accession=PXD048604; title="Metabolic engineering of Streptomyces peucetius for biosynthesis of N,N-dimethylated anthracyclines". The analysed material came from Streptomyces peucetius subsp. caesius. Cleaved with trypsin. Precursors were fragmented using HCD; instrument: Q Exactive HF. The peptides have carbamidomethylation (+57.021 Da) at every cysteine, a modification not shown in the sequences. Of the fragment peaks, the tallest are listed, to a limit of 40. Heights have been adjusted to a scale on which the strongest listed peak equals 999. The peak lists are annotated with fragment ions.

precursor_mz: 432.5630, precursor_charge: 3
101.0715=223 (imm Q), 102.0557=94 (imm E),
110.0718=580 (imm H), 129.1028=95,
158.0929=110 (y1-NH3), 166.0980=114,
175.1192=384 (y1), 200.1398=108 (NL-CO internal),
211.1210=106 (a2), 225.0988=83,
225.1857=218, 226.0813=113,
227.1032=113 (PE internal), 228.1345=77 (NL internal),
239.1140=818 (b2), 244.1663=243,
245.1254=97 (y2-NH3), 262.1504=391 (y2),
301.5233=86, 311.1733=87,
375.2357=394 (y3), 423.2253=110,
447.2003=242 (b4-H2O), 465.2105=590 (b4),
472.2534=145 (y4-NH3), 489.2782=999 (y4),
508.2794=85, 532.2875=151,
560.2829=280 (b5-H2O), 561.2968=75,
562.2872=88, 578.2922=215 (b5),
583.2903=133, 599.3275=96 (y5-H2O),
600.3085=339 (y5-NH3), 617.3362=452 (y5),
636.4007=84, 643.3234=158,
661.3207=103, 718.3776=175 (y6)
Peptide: HTPELTQNLSR
Match probability: 99%
Runners-up: none found
Elemental formula: C54H90N18O19
Mass error: +3.2 ppm
Intensity explained: 78%
Bonds covered: 8 of 10
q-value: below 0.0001
Measured neutral mass: 1294.667 Da
Residues the ladder does not order: H1-T2, P3-E4